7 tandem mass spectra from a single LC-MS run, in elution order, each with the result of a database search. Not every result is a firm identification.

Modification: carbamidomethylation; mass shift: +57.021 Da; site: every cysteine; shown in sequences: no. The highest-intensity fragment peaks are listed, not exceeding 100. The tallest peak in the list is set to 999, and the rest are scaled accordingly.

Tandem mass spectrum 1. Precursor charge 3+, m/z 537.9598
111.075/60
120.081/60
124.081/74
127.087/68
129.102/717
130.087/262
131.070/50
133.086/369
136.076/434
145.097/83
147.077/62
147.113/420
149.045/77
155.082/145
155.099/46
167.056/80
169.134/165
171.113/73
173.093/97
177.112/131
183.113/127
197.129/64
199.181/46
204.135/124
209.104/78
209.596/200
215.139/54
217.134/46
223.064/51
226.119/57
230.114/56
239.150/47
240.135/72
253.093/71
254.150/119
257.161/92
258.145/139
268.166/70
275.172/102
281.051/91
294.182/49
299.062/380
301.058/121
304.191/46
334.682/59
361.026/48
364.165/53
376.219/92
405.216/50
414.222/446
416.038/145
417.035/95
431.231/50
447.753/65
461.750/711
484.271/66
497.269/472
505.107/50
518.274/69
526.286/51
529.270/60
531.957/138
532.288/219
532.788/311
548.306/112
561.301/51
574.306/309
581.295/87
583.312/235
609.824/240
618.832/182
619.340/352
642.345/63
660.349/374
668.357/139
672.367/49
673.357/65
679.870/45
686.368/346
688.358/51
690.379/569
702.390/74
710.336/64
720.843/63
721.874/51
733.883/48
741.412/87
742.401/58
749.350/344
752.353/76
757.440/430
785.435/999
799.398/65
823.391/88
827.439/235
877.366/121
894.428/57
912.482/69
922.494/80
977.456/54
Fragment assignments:
- 147.113: y1
- 275.172: y2
- 376.219: y3
- 548.306: y5
- 619.340: y6
- 690.379: y7
- 827.439: y8
- 414.222: y8²⁺
- 484.271: b4
- 686.368: b6
- 785.435: b7
- 922.494: b8
- 461.750: b8²⁺
- 497.269: b9²⁺
- 532.788: b10²⁺
- 583.312: b11²⁺
- 618.832: b12²⁺
- 129.102: y1-H2O
- 130.087: y1-NH3
- 257.161: y2-H2O
- 258.145: y2-NH3
- 672.367: y7-H2O
- 673.357: y7-NH3
- 405.216: y8-H2O²⁺
- 668.357: b6-H2O
- 334.682: b6-H2O²⁺
- 574.306: b11-H2O²⁺
- 609.824: b12-H2O²⁺
- 660.349: b13-H2O²⁺
- 757.440: a7
- 531.957: precursor-H2O³⁺
- 532.288: precursor-NH3³⁺
- 145.097: int. AT-CO
- 155.082: int. AT-H2O
- 171.113: int. GL
- 173.093: int. AT
- 209.104: int. HA
- 230.114: int. TQ
Rank 1: (+26.02)-RGLMTTVHAATATQK
Probability correct: 0.45
Observed mass: 1610.858 Da

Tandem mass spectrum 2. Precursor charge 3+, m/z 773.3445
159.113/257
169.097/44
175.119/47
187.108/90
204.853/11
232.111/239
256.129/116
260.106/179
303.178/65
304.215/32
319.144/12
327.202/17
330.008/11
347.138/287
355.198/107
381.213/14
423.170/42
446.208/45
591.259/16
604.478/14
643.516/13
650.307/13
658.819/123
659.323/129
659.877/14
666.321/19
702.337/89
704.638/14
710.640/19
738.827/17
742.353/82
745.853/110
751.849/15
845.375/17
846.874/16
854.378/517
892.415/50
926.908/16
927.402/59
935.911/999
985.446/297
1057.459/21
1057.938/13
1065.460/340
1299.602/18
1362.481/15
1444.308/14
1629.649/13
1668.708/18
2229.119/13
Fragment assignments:
- 175.119: y1
- 303.178: y3
- 666.321: y6
- 892.415: y8
- 658.819: y12²⁺
- 702.337: y13²⁺
- 745.853: y14²⁺
- 854.378: y16²⁺
- 935.911: y17²⁺
- 985.446: y18²⁺
- 1065.460: y19²⁺
- 710.640: y19³⁺
- 187.108: b2
- 347.138: b3
- 446.208: b4
- 1299.602: y12-NH3
- 650.307: y12-NH3²⁺
- 845.375: y16-H2O²⁺
- 926.908: y17-H2O²⁺
- 927.402: y17-NH3²⁺
- 169.097: b2-H2O
- 591.259: b5-H2O
- 159.113: a2
- 319.144: a3
- 232.111: int. VC-CO
- 260.106: int. VC
- 423.170: int. CVY
- 659.323: y12²⁺ isotope
Rank 1: SVCVYCGSSPGNRPEYAEGAR with an M+2 precursor
Probability correct: 0.99
PTMs: only the fixed ones
Calculated monoisotopic mass: 2315.0059 Da
Observed mass: 2317.012 Da (M+2 peak)

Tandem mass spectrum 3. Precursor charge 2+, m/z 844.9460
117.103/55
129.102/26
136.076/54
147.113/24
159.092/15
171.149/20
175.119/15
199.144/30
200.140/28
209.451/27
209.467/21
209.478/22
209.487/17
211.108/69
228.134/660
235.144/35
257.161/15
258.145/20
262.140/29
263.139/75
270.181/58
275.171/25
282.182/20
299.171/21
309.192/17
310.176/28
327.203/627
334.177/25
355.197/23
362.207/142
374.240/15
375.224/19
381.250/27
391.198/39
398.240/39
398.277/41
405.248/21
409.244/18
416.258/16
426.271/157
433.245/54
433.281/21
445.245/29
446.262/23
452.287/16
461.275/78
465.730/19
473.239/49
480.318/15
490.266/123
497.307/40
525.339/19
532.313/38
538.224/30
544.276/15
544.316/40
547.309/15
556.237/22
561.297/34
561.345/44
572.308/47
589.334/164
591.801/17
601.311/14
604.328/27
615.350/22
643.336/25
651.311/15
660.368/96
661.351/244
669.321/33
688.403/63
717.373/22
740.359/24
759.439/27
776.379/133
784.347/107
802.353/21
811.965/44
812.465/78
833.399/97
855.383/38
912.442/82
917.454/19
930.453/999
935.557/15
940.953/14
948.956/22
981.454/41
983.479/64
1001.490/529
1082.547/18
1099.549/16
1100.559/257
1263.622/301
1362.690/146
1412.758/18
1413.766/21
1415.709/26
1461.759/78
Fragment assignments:
- 147.113: y1
- 262.140: y2
- 375.224: y3
- 446.262: y4
- 547.309: y5
- 604.328: y6
- 661.351: y7
- 776.379: y8
- 833.399: y9
- 930.453: y10
- 465.730: y10²⁺
- 1001.490: y11
- 1100.559: y12
- 1263.622: y13
- 1362.690: y14
- 1461.759: y15
- 228.134: b2
- 327.203: b3
- 426.271: b4
- 589.334: b5
- 688.403: b6
- 759.439: b7
- 129.102: y1-H2O
- 643.336: y7-H2O
- 912.442: y10-H2O
- 983.479: y11-H2O
- 1082.547: y12-H2O
- 211.108: b2-NH3
- 309.192: b3-H2O
- 310.176: b3-NH3
- 409.244: b4-NH3
- 572.308: b5-NH3
- 200.140: a2
- 398.277: a4
- 171.149: int. VV-CO
- 199.144: int. VV
- 235.144: int. VY-CO
- 263.139: int. VY
- 334.177: int. YVA
- 362.207: int. VVY
- 433.245: int. VYVA
- 461.275: int. VVYV
- 490.266: int. QVVY
- 136.076: immonium Y
Rank 1: VQVVYVAPGN(+0.98)GGTALDK
Probability correct: 0.99
PTMs: deamidation on N10
Calculated monoisotopic mass: 1687.8781 Da
Observed mass: 1687.877 Da

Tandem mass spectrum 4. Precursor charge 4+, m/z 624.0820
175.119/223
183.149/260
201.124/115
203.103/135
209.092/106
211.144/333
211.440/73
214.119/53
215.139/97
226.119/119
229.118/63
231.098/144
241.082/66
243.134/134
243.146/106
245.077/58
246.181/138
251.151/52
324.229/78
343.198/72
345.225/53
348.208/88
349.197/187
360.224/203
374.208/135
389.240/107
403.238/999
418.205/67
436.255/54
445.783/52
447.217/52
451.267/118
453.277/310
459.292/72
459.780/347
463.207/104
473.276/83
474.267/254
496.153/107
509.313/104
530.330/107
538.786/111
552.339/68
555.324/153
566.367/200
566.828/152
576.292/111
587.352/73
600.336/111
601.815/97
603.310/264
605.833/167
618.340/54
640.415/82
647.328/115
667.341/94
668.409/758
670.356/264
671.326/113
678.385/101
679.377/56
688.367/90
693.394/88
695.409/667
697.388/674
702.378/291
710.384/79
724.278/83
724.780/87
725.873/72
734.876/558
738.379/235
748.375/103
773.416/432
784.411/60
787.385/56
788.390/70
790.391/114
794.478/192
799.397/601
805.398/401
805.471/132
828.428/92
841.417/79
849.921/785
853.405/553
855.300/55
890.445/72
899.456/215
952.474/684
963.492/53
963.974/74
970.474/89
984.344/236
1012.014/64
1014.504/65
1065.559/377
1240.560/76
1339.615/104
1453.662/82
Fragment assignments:
- 246.181: y2
- 360.224: y3
- 459.292: y4
- 530.330: y5
- 693.394: y6
- 605.833: y10²⁺
- 670.356: y11²⁺
- 734.876: y12²⁺
- 799.397: y13²⁺
- 849.921: y14²⁺
- 899.456: y15²⁺
- 963.974: y16²⁺
- 243.146: b2
- 566.367: b5
- 695.409: b6
- 348.208: b6²⁺
- 794.478: b7
- 343.198: y3-NH3
- 725.873: y12-H2O²⁺
- 790.391: y13-H2O²⁺
- 890.445: y15-H2O²⁺
- 1012.014: y17-NH3²⁺
- 226.119: b2-NH3
- 436.255: b4-NH3
- 678.385: b6-NH3
- 324.229: int. PIL
- 552.339: int. PILEV
Rank 1: NKPILEVTEEEFDRVYAVNVK with an M+1 precursor
Probability correct: 0.99
PTMs: none
Calculated monoisotopic mass: 2491.2959 Da
Observed mass: 2492.299 Da (M+1 peak)

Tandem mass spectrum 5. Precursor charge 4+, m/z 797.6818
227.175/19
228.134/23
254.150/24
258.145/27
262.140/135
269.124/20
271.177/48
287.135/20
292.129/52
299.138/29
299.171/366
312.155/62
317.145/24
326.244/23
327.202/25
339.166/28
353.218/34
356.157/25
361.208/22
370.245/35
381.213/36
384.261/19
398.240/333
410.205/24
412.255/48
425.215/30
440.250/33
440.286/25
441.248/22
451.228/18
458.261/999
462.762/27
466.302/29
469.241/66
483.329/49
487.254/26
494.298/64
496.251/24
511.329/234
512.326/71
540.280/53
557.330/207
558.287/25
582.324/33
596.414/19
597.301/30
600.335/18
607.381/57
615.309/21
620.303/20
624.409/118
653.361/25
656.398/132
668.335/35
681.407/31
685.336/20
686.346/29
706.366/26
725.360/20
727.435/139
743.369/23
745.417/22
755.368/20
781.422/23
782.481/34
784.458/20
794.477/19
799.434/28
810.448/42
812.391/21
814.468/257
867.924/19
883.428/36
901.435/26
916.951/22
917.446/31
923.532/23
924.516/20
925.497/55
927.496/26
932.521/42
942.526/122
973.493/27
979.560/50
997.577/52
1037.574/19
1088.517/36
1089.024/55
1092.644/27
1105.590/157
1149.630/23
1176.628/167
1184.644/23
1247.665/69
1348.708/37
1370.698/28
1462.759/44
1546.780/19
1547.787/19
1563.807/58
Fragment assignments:
- 262.140: y2
- 361.208: y3
- 458.261: y4
- 557.330: y5
- 656.398: y6
- 727.435: y7
- 814.468: y8
- 942.526: y9
- 1105.590: y10
- 1176.628: y11
- 1247.665: y12
- 1348.708: y13
- 1462.759: y14
- 1563.807: y15
- 299.171: b3
- 398.240: b4
- 511.329: b5
- 624.409: b6
- 782.481: b8
- 997.577: b11
- 440.250: y4-H2O
- 924.516: y9-H2O
- 925.497: y9-NH3
- 462.762: y9-H2O²⁺
- 1546.780: y15-NH3
- 381.213: b4-NH3
- 494.298: b5-NH3
- 607.381: b6-NH3
- 979.560: b11-H2O
- 1092.644: b12-H2O
- 271.177: a3
- 370.245: a4
- 483.329: a5
- 596.414: a6
- 227.175: int. II
- 228.134: int. NI
- 258.145: int. ASV
- 269.124: int. NTA-H2O
- 287.135: int. NTA
- 292.129: int. YQ
- 312.155: int. PVD
- 317.145: int. TNT
- 326.244: int. IVI
- 327.202: int. NIV
- 440.286: int. NIVI
- 1547.787: y15-NH3 isotope
Rank 1: ANIVIIGTGGTIAGAGASVTNTAAYQSAVVPVDK with an M+1 precursor
Probability correct: 0.99
PTMs: none
Calculated monoisotopic mass: 3185.6932 Da
Observed mass: 3186.698 Da (M+1 peak)

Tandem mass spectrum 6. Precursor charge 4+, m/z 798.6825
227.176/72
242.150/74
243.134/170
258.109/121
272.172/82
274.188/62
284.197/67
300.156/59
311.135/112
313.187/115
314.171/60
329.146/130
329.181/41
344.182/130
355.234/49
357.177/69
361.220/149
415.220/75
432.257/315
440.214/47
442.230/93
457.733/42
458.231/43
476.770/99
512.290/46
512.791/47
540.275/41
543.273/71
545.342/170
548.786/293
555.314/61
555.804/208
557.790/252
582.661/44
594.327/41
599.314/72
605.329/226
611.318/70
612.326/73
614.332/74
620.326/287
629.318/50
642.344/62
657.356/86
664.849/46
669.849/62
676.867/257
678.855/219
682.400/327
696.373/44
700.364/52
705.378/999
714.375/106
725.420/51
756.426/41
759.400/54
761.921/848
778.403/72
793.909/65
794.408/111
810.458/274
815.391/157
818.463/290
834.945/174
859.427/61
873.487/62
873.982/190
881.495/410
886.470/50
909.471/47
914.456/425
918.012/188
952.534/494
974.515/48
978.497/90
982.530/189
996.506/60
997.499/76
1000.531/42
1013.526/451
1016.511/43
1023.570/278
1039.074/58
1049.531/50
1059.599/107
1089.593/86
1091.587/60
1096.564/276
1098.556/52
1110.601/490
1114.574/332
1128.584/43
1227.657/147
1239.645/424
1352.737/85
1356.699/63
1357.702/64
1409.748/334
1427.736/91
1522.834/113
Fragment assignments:
- 274.188: y2
- 361.220: y3
- 432.257: y4
- 545.342: y5
- 682.400: y6
- 810.458: y7
- 881.495: y8
- 952.534: y9
- 476.770: y9²⁺
- 1023.570: y10
- 512.290: y10²⁺
- 1110.601: y11
- 555.804: y11²⁺
- 1239.645: y12
- 620.326: y12²⁺
- 1352.737: y13
- 676.867: y13²⁺
- 1409.748: y14
- 705.378: y14²⁺
- 1522.834: y15
- 761.921: y15²⁺
- 818.463: y16²⁺
- 918.012: y18²⁺
- 982.530: y19²⁺
- 1039.074: y20²⁺
- 1089.593: y21²⁺
- 258.109: b3
- 357.177: b4
- 599.314: b6
- 700.364: b7
- 815.391: b8
- 914.456: b9
- 457.733: b9²⁺
- 1013.526: b10
- 1114.574: b11
- 557.790: b11²⁺
- 1227.657: b12
- 614.332: b12²⁺
- 1356.699: b13
- 678.855: b13²⁺
- 1427.736: b14
- 714.375: b14²⁺
- 778.403: b15²⁺
- 834.945: b16²⁺
- 611.318: y12-H2O²⁺
- 696.373: y14-H2O²⁺
- 873.487: y17-H2O²⁺
- 873.982: y17-NH3²⁺
- 996.506: b10-NH3
- 1096.564: b11-H2O
- 548.786: b11-H2O²⁺
- 605.329: b12-H2O²⁺
- 669.849: b13-H2O²⁺
- 329.181: a4
- 227.176: int. LL
- 242.150: int. QL
- 243.134: int. LE
- 284.197: int. LLG
- 300.156: int. AEV
- 311.135: int. EAQ-H2O
- 313.187: int. AQL
- 314.171: int. DVV
- 329.146: int. EAQ
- 344.182: int. TLE
- 355.234: int. QLL
- 415.220: int. TDVV
- 442.230: int. LEAQ
- 458.231: b9²⁺ isotope
- 512.791: y10²⁺ isotope
- 1357.702: b13 isotope
Rank 1: GAEVNKTDVVTLEAQLLGIESAAAQHIASVR with an M+1 precursor
Probability correct: 0.99
PTMs: none
Calculated monoisotopic mass: 3189.6994 Da
Observed mass: 3190.701 Da (M+1 peak)

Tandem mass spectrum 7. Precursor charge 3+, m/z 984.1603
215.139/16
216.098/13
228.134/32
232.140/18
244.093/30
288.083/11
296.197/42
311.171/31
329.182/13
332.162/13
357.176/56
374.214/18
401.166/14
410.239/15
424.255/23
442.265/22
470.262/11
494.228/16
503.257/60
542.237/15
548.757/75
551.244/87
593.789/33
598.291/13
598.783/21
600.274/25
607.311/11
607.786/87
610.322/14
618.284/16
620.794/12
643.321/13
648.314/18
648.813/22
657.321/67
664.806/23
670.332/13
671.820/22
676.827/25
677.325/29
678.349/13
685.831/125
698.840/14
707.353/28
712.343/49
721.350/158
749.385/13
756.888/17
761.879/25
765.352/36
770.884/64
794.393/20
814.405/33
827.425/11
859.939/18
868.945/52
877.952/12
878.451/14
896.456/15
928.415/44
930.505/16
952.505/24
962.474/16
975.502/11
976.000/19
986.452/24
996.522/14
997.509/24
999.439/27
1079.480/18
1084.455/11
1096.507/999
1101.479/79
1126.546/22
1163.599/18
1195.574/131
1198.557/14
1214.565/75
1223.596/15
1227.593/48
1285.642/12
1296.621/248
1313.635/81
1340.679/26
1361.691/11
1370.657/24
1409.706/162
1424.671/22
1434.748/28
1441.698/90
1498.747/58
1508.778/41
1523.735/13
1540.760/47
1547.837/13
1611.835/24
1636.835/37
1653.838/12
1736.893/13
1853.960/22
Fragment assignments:
- 374.214: y3
- 503.257: y4
- 618.284: y5
- 765.352: y6
- 928.415: y7
- 1096.507: y9
- 548.757: y9²⁺
- 1195.574: y10
- 598.291: y10²⁺
- 1296.621: y11
- 648.813: y11²⁺
- 1409.706: y12
- 1508.778: y13
- 1636.835: y15
- 600.274: b5
- 814.405: b7
- 986.452: b9
- 1101.479: b10
- 551.244: b10²⁺
- 1214.565: b11
- 607.786: b11²⁺
- 1313.635: b12
- 657.321: b12²⁺
- 1370.657: b13
- 685.831: b13²⁺
- 1441.698: b14
- 721.350: b14²⁺
- 1540.760: b15
- 770.884: b15²⁺
- 1653.838: b16
- 827.425: b16²⁺
- 877.952: b17²⁺
- 1853.960: b18
- 1079.480: y9-NH3
- 859.939: y16-NH3²⁺
- 1084.455: b10-NH3
- 542.237: b10-H2O²⁺
- 598.783: b11-H2O²⁺
- 648.314: b12-H2O²⁺
- 676.827: b13-H2O²⁺
- 1424.671: b14-NH3
- 712.343: b14-H2O²⁺
- 1523.735: b15-NH3
- 761.879: b15-H2O²⁺
- 1736.893: b17-H2O
- 868.945: b17-H2O²⁺
- 1285.642: a12
- 215.139: int. TL
- 228.134: int. VGA
- 288.083: int. GDD
- 332.162: int. PAY
- 401.166: int. LGDD
- 677.325: b13-H2O²⁺ isotope
- 878.451: b17²⁺ isotope
Rank 1: QRAEDTLGDDLVGAVITVPAYFDEAQR with an M+1 precursor
Probability correct: 0.99
PTMs: none
Calculated monoisotopic mass: 2948.4516 Da
Observed mass: 2949.459 Da (M+1 peak)

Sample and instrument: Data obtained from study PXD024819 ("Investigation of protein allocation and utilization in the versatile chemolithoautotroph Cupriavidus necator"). The material is from Cupriavidus necator H16. Recorded for this sample: strain: H16 (DSM 428); genome: GCA_000009285.2; material: whole cells; setting: chemostat steady state; medium: minimal medium, ammonium limitation (fructose carbon source); dilution rate: 0.25 per hour. Protein digestion was performed with trypsin. The spectra come from Q Exactive HF, and fragmentation was by HCD.